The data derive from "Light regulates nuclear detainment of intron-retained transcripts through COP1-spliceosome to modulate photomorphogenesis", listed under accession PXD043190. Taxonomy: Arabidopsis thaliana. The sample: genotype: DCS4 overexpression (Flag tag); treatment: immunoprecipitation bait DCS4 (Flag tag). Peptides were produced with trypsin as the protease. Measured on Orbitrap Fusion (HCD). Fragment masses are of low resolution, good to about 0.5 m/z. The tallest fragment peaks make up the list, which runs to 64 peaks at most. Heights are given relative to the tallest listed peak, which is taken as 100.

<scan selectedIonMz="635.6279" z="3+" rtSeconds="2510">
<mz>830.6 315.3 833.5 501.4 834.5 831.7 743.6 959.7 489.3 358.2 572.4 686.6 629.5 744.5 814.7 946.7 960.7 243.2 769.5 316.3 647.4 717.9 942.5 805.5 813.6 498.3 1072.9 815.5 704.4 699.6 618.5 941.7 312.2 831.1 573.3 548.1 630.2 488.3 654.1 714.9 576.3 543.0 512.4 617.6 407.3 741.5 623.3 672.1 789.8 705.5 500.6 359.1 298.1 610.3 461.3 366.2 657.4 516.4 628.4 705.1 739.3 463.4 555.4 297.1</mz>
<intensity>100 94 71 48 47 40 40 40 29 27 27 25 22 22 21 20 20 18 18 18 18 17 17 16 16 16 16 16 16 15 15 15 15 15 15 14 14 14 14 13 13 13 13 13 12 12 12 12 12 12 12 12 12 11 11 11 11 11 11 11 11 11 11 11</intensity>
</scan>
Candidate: PIM[Oxidation]MSAGELESGNAGEPAK (0.70) or PIMM[Oxidation]SAGELESGNAGEPAK (0.25)
Same sequence; the site is what is uncertain.
Measured neutral mass: 1903.862 Da
Marked peaks (top candidate):
315.3  y3
489.3  b4
501.4  y5
572.4  y6
576.3  b5
647.4  b6
686.6  y7
704.4  b7
743.6  y8
744.5  y8 M+1
830.6  y9
833.5  b8
834.5  b8 M+1
946.7  b9
959.7  y10
960.7  y10 M+1
1072.9  y11